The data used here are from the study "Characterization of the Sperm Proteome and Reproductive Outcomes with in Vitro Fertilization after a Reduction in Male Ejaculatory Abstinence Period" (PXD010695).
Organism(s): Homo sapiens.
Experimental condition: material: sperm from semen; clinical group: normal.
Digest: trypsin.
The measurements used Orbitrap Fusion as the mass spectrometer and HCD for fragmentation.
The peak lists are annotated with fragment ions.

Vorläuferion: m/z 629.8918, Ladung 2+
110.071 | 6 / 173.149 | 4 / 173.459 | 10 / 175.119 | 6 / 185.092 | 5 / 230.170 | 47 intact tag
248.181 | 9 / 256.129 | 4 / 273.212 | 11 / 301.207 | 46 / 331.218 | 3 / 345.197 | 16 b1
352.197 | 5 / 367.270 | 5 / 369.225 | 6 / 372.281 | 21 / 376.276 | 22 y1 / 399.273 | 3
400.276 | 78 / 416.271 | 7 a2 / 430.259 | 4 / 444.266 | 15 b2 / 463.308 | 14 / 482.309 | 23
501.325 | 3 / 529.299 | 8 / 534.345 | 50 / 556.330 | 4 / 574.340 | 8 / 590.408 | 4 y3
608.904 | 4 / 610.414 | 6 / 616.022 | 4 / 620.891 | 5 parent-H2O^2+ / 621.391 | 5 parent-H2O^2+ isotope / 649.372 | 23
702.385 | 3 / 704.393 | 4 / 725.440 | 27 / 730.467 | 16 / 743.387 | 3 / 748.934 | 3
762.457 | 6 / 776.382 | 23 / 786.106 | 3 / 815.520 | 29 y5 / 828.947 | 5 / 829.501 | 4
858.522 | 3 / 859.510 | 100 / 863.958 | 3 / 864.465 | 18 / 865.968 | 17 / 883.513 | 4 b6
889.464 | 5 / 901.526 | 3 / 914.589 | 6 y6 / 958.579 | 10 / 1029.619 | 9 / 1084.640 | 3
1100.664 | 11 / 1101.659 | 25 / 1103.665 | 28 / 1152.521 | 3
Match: [+229.1629]-DVPQTLK[+229.1629], probability 40%
Neutral mass: 1257.769 Da